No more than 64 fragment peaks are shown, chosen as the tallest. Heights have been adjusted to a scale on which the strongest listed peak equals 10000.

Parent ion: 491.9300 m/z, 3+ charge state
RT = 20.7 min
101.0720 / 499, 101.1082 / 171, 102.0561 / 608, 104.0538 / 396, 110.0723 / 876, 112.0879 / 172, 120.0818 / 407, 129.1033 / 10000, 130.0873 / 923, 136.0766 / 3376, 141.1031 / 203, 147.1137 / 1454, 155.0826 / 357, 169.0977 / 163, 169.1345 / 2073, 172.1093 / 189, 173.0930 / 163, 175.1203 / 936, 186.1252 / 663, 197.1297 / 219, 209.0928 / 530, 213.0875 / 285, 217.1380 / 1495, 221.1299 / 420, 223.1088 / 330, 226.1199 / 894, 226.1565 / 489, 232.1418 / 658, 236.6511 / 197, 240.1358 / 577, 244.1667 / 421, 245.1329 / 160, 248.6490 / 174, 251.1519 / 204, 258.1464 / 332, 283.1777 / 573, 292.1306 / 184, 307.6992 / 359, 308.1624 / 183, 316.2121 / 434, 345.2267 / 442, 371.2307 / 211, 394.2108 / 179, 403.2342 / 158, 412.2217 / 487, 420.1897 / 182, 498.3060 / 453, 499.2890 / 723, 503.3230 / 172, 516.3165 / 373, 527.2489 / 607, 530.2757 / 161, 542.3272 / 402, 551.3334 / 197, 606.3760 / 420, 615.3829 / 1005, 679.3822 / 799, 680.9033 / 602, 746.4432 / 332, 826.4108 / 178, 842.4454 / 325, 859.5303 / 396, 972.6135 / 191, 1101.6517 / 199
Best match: KKYPDYYQQIK (probable)
Molecular formula: C70H104N16O19
Calculated mass: 1472.7664 Da
Error: +1.2 ppm
Explained intensity: 48%
Protein's organism: Homo sapiens
Residues the ladder does not order: Y3-D5, Q8-I10
Marked peaks: [(129.1033, "b2^2"), (136.0766, "imm Y"), (147.1137, "y1"), (130.0873, "y1-NH3"), (679.3822, "y5"), (499.2890, "y4-NH3"), (101.0720, "imm Q"), (498.3060, "y4-H2O"), (516.3165, "y4"), (842.4454, "y6"), (213.0875, "int PD"), (371.2307, "y3-NH3"), (292.1306, "int YQ"), (308.1624, "b5-NH3^2"), (420.1897, "int YQQ"), (101.1082, "a1"), (403.2342, "b3-NH3")]

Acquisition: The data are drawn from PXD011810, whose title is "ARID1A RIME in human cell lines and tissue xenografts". Species sampled: Homo sapiens. Sample conditions: treatment: BRG1 immunoprecipitation; extract: chromatin-bound proteins (RIME); method: Q Exactive HF, data-dependent MS2, label-free. Digestion of the proteins employed trypsin. Fragmentation mode: HCD.